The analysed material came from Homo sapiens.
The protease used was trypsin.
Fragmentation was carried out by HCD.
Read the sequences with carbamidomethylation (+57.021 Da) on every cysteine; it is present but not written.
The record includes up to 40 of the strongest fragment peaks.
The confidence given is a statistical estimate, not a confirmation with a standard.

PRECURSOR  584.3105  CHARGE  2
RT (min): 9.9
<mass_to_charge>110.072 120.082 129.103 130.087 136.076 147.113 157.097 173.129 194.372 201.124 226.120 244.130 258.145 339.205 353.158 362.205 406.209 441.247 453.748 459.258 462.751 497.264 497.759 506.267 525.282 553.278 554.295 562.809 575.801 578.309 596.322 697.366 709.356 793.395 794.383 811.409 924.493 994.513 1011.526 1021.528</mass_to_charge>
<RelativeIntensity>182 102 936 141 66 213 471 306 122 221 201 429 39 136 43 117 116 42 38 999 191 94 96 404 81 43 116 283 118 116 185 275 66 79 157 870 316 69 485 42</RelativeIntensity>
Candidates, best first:
#1 (+43.01)-LSINTHPSQK, 0.99
Modified residues: carbamylation on the N-terminus
Molecular formula: C49H82N16O17
Theoretical neutral mass: 1166.6044 Da
Error: +1.8 ppm
Share of listed intensity explained: 89%
Species: Homo sapiens
Peak labels: 147.11 [y(1) +K], 362.21 [y(3) +SQ], 459.26 [y(4) +P], 596.32 [y(5) +H], 697.37 [y(6) +T], 811.41 [y(7) +N], 406.21 [y(7)²⁺], 924.49 [y(8) +I], 462.75 [y(8)²⁺], 1011.53 [y(9) +S], 506.27 [y(9)²⁺], 157.10 [b(1) +(+43.01)-L], 244.13 [b(2) +S], 130.09 [y(1)-NH3], 258.15 [y(2)-NH3], 441.25 [y(4)-H2O], 578.31 [y(5)-H2O], 793.40 [y(7)-H2O], 794.38 [y(7)-NH3], 453.75 [y(8)-H2O²⁺], 497.26 [y(9)-H2O²⁺], 226.12 [b(2)-H2O], 339.21 [b(3)-H2O], 554.30 [b(5)-H2O], 129.10 [a(1)], 575.80 [p-NH3²⁺], 173.13 [int. SI-CO], 201.12 [int. SI], 353.16 [int. NTH], 110.07 [immonium H]